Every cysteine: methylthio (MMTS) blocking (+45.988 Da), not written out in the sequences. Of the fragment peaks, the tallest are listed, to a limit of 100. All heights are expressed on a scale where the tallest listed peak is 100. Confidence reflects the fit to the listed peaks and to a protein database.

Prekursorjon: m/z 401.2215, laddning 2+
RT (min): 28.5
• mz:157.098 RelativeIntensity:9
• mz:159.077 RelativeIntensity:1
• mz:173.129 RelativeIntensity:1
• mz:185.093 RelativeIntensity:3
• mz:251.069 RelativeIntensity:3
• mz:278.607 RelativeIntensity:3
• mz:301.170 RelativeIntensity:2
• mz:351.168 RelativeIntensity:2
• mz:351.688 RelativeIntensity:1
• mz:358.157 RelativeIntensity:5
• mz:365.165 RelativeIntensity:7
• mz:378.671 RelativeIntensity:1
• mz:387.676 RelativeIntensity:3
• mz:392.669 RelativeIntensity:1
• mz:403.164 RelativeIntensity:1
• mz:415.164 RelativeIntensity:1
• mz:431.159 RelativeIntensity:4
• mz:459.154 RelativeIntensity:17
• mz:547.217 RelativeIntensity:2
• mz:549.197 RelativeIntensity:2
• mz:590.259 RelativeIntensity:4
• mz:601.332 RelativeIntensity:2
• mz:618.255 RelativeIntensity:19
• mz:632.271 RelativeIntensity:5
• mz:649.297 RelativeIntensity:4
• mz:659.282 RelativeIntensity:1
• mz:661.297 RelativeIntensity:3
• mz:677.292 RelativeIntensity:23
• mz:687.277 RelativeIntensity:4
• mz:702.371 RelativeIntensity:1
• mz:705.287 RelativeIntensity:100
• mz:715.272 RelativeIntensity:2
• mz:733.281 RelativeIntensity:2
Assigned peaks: y6 2+ at 351.688, y6 at 702.371
Match: VPITDEK (confidence 60%); alternatively other (confidence 40%)
Neutral mass: 800.428 Da

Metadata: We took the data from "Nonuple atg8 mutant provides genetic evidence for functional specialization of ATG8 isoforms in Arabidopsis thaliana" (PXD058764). Source organism: Arabidopsis thaliana. Recorded for this sample: strain: Col-0; material: seedlings, 7-day-old; extract: streptavidin pull-down of biotinylated proteins, on-bead trypsin digest. The peptides result from digestion with trypsin. Which instrument and fragmentation? Orbitrap Exploris 480 and HCD.